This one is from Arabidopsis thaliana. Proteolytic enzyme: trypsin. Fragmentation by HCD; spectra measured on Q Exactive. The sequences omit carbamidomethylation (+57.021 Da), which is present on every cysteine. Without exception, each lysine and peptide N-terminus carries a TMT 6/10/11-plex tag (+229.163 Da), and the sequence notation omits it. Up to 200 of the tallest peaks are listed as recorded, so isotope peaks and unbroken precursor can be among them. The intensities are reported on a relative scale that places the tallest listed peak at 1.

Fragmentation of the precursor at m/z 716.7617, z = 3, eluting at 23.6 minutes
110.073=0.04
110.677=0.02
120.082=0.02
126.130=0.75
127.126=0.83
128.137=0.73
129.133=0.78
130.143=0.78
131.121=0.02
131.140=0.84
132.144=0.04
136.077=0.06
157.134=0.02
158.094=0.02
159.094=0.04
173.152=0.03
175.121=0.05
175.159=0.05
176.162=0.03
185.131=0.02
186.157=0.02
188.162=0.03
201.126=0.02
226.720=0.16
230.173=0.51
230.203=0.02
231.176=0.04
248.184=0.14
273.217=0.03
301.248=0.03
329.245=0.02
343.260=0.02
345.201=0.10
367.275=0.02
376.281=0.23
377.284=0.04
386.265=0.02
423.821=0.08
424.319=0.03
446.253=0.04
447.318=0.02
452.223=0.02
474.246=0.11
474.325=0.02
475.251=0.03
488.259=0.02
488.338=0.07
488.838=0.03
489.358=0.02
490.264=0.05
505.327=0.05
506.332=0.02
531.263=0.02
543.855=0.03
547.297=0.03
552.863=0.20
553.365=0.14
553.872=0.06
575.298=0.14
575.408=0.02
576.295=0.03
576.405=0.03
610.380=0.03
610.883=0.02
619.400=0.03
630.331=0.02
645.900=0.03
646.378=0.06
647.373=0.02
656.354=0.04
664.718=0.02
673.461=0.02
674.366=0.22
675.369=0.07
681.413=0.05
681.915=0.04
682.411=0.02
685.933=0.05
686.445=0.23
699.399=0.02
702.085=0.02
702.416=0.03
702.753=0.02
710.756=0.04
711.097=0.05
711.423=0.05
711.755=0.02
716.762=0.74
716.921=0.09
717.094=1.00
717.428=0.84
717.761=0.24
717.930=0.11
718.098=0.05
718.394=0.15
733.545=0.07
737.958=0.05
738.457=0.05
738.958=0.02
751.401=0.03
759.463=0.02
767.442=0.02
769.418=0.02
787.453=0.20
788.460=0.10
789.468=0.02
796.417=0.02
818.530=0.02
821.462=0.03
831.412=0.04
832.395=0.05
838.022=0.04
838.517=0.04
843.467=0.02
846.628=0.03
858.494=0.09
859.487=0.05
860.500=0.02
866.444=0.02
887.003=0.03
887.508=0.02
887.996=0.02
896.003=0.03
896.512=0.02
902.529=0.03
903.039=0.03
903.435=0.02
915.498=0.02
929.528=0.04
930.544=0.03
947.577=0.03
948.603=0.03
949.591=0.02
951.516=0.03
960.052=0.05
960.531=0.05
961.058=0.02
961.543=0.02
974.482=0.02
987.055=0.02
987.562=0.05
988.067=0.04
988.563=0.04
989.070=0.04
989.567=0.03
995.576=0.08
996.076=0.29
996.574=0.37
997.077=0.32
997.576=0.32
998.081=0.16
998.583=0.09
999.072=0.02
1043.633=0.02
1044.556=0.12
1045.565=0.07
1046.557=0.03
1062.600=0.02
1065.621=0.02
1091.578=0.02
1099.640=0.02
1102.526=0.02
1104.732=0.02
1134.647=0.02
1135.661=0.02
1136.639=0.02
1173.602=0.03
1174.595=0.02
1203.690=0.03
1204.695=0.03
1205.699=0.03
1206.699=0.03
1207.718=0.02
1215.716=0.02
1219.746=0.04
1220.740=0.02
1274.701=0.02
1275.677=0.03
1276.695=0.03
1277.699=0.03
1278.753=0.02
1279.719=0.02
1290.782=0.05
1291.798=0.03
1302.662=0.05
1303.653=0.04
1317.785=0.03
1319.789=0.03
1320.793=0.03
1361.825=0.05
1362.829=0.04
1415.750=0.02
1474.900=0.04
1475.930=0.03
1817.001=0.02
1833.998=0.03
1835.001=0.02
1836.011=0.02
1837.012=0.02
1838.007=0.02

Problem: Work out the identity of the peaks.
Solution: {"126.130": "reporter ion", "127.126": "reporter ion", "128.137": "reporter ion", "129.133": "reporter ion", "130.143": "reporter ion", "131.140": "reporter ion", "132.144": "reporter ion isotope", "157.134": "int. LA-CO", "185.131": "int. LA", "201.126": "int. TV", "230.173": "whole tag", "231.176": "whole tag isotope", "345.201": "b1", "367.275": "y2^2+", "376.281": "y1", "377.284": "y1 isotope", "423.821": "y3^2+", "424.319": "y3^2+ isotope", "446.253": "a2", "474.246": "b2", "475.251": "b2 isotope", "488.338": "y4^2+", "488.838": "y4^2+ isotope", "543.855": "y5-H2O^2+", "547.297": "a3", "552.863": "y5^2+", "553.365": "y5^2+ isotope", "553.872": "y5^2+ 2nd isotope", "575.298": "b3", "576.295": "b3 isotope", "610.380": "y6^2+", "610.883": "y6^2+ isotope", "645.900": "y7^2+", "646.378": "a4", "647.373": "a4 isotope", "656.354": "b4-H2O", "674.366": "b4", "675.369": "b4 isotope", "681.413": "y8^2+", "681.915": "y8^2+ isotope", "682.411": "y8^2+ 2nd isotope", "710.756": "precursor-H2O^3+", "711.097": "precursor-H2O^3+ isotope", "711.423": "precursor-H2O^3+ 2nd isotope", "711.755": "precursor-H2O^3+ 3rd isotope", "716.762": "precursor^3+", "717.094": "precursor^3+ isotope", "717.428": "precursor^3+ 2nd isotope", "717.761": "precursor^3+ 3rd isotope", "733.545": "y2", "737.958": "y9^2+", "738.457": "y9^2+ isotope", "738.958": "y9^2+ 2nd isotope", "759.463": "a5", "787.453": "b5", "788.460": "b5 isotope", "789.468": "b5 2nd isotope", "838.022": "y11^2+", "838.517": "y11^2+ isotope", "846.628": "y3", "858.494": "b6", "859.487": "b6 isotope", "860.500": "b6 2nd isotope", "887.003": "b12^2+", "887.508": "b12^2+ isotope", "887.996": "b12^2+ 2nd isotope", "902.529": "y12^2+", "903.039": "y12^2+ isotope", "929.528": "b7", "930.544": "b7 isotope", "1044.556": "b8", "1045.565": "b8 isotope", "1046.557": "b8 2nd isotope", "1104.732": "y5", "1173.602": "b9", "1174.595": "b9 isotope", "1219.746": "y6", "1220.740": "y6 isotope", "1290.782": "y7", "1291.798": "y7 isotope", "1302.662": "b10", "1303.653": "b10 isotope", "1361.825": "y8", "1362.829": "y8 isotope", "1415.750": "b11", "1474.900": "y9"}

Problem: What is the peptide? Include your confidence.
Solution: DETVLAADEEIKK
How sure: secure

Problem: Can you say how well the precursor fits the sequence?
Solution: We calculate m/z 716.7504, so the error is +15.8 ppm.

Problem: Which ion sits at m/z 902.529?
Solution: The annotation at m/z 902.529 is y12^2+, which stands for the last 12 residues (ETVLAADEEIKK), charge 2+.